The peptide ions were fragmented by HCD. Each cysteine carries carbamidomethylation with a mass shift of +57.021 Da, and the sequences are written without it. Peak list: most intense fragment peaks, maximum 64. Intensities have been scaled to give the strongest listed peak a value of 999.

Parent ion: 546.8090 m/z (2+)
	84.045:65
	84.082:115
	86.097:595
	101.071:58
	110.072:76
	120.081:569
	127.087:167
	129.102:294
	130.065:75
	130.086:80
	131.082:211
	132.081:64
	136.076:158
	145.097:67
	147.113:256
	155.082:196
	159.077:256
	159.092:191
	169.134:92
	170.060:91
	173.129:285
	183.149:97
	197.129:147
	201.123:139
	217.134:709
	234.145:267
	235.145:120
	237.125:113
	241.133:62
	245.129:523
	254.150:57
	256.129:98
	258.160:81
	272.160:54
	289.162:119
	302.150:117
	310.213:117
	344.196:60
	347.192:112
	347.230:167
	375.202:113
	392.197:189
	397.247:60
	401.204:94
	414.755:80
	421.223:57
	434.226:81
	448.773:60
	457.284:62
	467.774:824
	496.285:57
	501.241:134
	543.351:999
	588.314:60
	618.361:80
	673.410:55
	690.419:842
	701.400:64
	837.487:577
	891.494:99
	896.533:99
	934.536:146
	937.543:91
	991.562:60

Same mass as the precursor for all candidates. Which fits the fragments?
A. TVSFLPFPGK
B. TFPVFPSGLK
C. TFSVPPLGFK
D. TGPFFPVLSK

D. Number of matched b and y ions: 4 for A, 3 for B, 3 for C and 12 for D.

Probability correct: 0.99
Peak assignments: 147.11 [y(1)], 234.15 [y(2)], 347.23 [y(3)], 543.35 [y(5)], 690.42 [y(6)], 837.49 [y(7)], 934.54 [y(8)], 467.77 [y(8)²⁺], 991.56 [y(9)], 496.29 [y(9)²⁺], 159.08 [b(2)], 256.13 [b(3)], 129.10 [y(1)-H2O], 130.09 [y(1)-NH3], 131.08 [a(2)], 127.09 [internal GP-CO], 155.08 [internal GP], 169.13 [internal PV-CO], 173.13 [internal LS-CO], 197.13 [internal PV], 201.12 [internal LS], 217.13 [internal PF-CO], 245.13 [internal PF], 302.15 [internal GPF], 310.21 [internal PVL], 344.20 [internal FPV], 392.20 [internal PFF], 397.25 [internal PVLS], 457.28 [internal FPVL], 588.31 [internal PFFPV], 701.40 [internal PFFPVL], 84.08 [immonium K-NH3], 86.10 [immonium L/I], 120.08 [immonium F]